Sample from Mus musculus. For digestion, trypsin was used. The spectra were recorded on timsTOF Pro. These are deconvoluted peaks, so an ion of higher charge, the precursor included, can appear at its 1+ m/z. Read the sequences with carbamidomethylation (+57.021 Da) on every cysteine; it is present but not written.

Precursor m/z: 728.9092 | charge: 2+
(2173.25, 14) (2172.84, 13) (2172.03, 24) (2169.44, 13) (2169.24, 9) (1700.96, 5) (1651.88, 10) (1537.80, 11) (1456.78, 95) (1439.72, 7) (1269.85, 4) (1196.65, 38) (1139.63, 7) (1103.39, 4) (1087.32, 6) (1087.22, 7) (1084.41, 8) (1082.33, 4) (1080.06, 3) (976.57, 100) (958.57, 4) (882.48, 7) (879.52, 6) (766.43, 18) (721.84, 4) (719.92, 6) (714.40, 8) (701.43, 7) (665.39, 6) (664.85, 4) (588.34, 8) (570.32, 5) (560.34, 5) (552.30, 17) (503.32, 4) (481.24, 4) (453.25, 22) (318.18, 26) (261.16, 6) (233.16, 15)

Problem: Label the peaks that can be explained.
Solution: y8 (976.57) | y10 (1196.65) | b3 (318.18) | a4 (453.25) | y6 (766.43) | y4 (552.30) | a2 (233.16) | int PITLY (588.34) | y9 (1139.63) | int PITLYL (701.43) | b2 (261.16) | y5 (665.39) | y7 (879.52) | y9(2+) (570.32) | b4 (481.24) | y8-18 (958.57)

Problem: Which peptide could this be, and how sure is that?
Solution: FIGYPITLYLEK, probability 0.99